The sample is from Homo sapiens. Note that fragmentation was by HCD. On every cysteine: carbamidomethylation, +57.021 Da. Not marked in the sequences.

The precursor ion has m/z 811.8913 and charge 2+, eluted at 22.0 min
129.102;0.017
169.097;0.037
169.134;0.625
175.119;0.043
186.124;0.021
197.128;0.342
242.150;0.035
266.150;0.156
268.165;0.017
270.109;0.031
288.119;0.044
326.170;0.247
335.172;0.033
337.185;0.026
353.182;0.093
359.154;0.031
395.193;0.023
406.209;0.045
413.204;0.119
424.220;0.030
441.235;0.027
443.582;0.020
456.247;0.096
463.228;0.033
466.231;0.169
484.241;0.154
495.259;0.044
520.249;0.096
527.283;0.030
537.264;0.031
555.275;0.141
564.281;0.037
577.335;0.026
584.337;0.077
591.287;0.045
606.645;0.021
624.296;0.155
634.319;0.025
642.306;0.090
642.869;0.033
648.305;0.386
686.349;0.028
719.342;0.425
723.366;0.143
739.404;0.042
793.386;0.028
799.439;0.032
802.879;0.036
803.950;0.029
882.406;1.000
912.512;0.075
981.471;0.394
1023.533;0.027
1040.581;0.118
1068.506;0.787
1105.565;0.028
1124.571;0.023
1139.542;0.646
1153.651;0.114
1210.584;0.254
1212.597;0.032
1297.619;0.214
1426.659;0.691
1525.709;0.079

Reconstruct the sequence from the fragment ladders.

The precursor's neutral mass is 1621.768 Da, given m/z 811.8913 and charge 2+.

y ladder, starting at 19.018 for water plus a proton, read from the C-terminus:
y1 175.119: +156.101 = R
y 406.209: +231.090 = a gap (residues unknown)
y 463.228: +57.019 = G
y 520.249: +57.021 = G
y 591.287: +71.038 = A
y 648.305: +57.018 = G
y 719.342: +71.037 = A
y 882.406: +163.064 = Y
y 981.471: +99.065 = V
y 1068.506: +87.035 = S
y 1139.542: +71.036 = A
y 1210.584: +71.042 = A
y 1297.619: +87.035 = S
Step from the last y ion to MH+: 325.16 = a gap (residues unknown)

b ladder (N-terminus first), start = proton (1.007):
b 326.170: +325.163 = a gap (residues unknown)
b 413.204: +87.034 = S
b 484.241: +71.037 = A
b 555.275: +71.034 = A
b 642.306: +87.031 = S

So far the sequence reads [325.163]SAASVYAGAGG[231.090]R, with masses in place of the unread parts.

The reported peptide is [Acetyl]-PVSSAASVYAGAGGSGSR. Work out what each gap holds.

325.163 Da is [Acetyl]-PVS, whose residues add up to 325.164.
231.090 Da is SGS, whose residues add up to 231.086.
Total: 1621.770 Da calculated, 1621.768 Da from the precursor.

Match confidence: near certain
Fragment matches:
- 175.12: y(1)
- 406.21: y(4)
- 463.23: y(5)
- 520.25: y(6)
- 591.29: y(7)
- 648.31: y(8)
- 719.34: y(9)
- 882.41: y(10)
- 981.47: y(11)
- 1068.51: y(12)
- 1139.54: y(13)
- 1210.58: y(14)
- 1297.62: y(15)
- 326.17: b(3)
- 413.20: b(4)
- 484.24: b(5)
- 555.28: b(6)
- 642.31: b(7)
- 395.19: b(4)-H2O
- 466.23: b(5)-H2O
- 537.26: b(6)-H2O
- 624.30: b(7)-H2O
- 723.37: b(8)-H2O
- 456.25: a(5)
- 527.28: a(6)
- 802.88: prec-H2O²⁺